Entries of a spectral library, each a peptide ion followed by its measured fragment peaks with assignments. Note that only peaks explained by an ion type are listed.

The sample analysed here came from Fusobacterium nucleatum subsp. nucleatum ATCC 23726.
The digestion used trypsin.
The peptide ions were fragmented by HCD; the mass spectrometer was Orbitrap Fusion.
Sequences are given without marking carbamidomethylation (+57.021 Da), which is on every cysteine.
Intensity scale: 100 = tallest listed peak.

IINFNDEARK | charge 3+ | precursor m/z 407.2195
112.087	3	imm R-NH3
120.081	100	imm F
129.102	27	y1-H2O+
130.086	20	y1-NH3+
147.113	48	y1+
199.181	79	a2+
200.140	4	internal IN-CO
227.176	23	b2+
228.135	15	internal IN
230.078	6	internal ND
234.124	53	internal NF-CO
243.146	4	y4-H2O++
245.077	4	internal DE
262.119	13	internal NF
286.188	8	y2-NH3+
303.215	5	y2+
341.219	4	b3+
357.189	7	internal EAR
358.174	4	y6-NH3++
359.120	3	internal NDE
366.686	4	y6++
374.252	33	y3+
377.146	4	internal FND
440.220	4	y7++
472.214	3	internal DEAR
485.284	9	y4-H2O+
486.269	5	y4-NH3+
503.295	36	y4+
600.311	10	y5-H2O+
601.300	6	y5-NH3+
618.322	32	y5+
714.355	6	y6-H2O+
715.339	24	y6-NH3+
732.365	54	y6+
862.408	5	y7-NH3+
879.433	24	y7+
976.451	7	y8-NH3+
993.476	12	y8+
Estimated probability: 99%